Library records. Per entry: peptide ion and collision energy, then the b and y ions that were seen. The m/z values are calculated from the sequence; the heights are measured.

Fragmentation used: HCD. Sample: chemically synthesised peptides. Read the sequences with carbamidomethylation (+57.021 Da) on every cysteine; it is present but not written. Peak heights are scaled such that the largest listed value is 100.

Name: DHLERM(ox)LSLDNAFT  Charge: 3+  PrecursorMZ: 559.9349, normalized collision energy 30
(670.817, 100) = b11++
(706.335, 69) = b12++
(613.795, 48) = b10++
(120.066, 43) = y1
(253.093, 36) = b2
(499.740, 17) = b8++
(267.134, 16) = y2
(656.814, 13) = y11++
(366.177, 9) = b3
(556.282, 9) = b9++
(911.440, 7) = b7
(456.224, 6) = b7++
(998.472, 4) = b8
(1226.583, 4) = b10
(495.220, 3) = b4

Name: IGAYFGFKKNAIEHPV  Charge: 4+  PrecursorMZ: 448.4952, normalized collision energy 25
(559.963, 100) = y15+++
(215.139, 28) = y2
(517.277, 25) = y13+++
(693.880, 25) = y12++
(620.346, 24) = y11++
(540.956, 13) = y14+++
(775.412, 9) = y13++
(171.113, 6) = b2
(462.922, 6) = y12+++
(481.241, 4) = y4
(518.301, 3) = y9++
(526.281, 3) = b14+++
(591.835, 3) = y10++
(594.325, 3) = y5
(665.362, 2) = y6
(242.150, 1) = b3
(352.198, 1) = y3
(405.213, 1) = b4
(454.253, 1) = y8++
(779.405, 1) = y7

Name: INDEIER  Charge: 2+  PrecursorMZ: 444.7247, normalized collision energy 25
(775.358, 100) = y6
(661.315, 96) = y5
(228.134, 29) = b2
(417.246, 25) = y3
(546.288, 18) = y4
(304.162, 14) = y2
(175.119, 8) = y1
(343.161, 7) = b3
(388.183, 4) = y6++
(472.204, 3) = b4

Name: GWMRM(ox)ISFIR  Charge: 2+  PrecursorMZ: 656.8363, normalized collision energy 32
(175.119, 100) = y1
(244.108, 48) = b2
(522.303, 17) = y4
(635.388, 16) = y5
(1025.470, 16) = b8
(1138.554, 12) = b9
(531.250, 11) = b4
(782.423, 8) = y6
(435.271, 7) = y3
(288.203, 6) = y2
(878.401, 5) = b7
(375.149, 4) = b3
(439.704, 3) = b7++

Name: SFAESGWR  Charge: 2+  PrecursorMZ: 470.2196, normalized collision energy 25
(705.331, 100) = y6
(235.108, 39) = b2
(634.294, 28) = y5
(505.252, 24) = y4
(306.145, 11) = b3
(418.220, 6) = y3
(426.704, 5) = y7++
(435.187, 3) = b4
(175.119, 2) = y1
(353.169, 2) = y6++
(361.198, 1) = y2
(852.400, 1) = y7